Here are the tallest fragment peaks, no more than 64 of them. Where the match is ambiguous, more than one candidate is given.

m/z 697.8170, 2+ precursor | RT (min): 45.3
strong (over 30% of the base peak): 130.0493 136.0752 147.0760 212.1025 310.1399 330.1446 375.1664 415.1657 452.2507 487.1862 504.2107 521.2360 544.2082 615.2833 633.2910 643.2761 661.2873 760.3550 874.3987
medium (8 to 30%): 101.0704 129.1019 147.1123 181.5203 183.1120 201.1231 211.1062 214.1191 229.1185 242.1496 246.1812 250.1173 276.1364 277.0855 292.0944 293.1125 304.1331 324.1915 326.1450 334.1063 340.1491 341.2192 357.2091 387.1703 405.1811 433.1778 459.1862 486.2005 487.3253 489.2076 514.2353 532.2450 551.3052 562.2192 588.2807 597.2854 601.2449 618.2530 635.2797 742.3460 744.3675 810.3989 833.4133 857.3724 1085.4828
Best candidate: EVEM(ox)GVVNPNYQ
Estimated confidence: 99%
Modified residues: oxidation on M4
Calculated monoisotopic mass: 1393.6184 Da
Precursor error: +0.8 ppm
Intensity explained: 72%
Taxon: Toxoplasma gondii
Measured neutral mass: 1393.619 Da
Order taken from the database: E1-V2, E3-G5, P9-N10
Assigned peaks: 101.0704 is imm(Q), 130.0493 is y1-NH3, 136.0752 is imm(Y), 147.0760 is y1, 201.1231 is a2, 211.1062 is b2-H2O, 212.1025 is internal NP, 214.1191 is internal VN, 229.1185 is b2, 277.0855 is internal EM(ox), 293.1125 is y2-NH3, 304.1331 is internal M(ox)GV, 310.1399 is y2, 326.1450 is internal NPN, 334.1063 is internal EM(ox)G, 340.1491 is b3-H2O, 375.1664 is internal PNY, 433.1778 is internal VEM(ox)G, 487.1862 is b4-H2O, 489.2076 is internal NPNY, 504.2107 is y4-NH3, 521.2360 is y4, 544.2082 is b5-H2O, 562.2192 is b5, 597.2854 is b6-CH4SO, 618.2530 is y5-NH3, 633.2910 is a6, 635.2797 is y5, 643.2761 is b6-H2O, 661.2873 is b6, 742.3460 is b7-H2O, 760.3550 is b7, 810.3989 is b8-CH4SO, 833.4133 is y7, 857.3724 is b8-NH3, 874.3987 is b8

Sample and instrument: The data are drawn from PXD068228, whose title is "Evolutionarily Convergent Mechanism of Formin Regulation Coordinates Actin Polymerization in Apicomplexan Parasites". The sample analysed here came from Toxoplasma gondii ME49. The sample: strain: ME49; extract: in-gel tryptic digest. Protease for the digest: trypsin. Tandem mass spectra were obtained on Orbitrap Eclipse.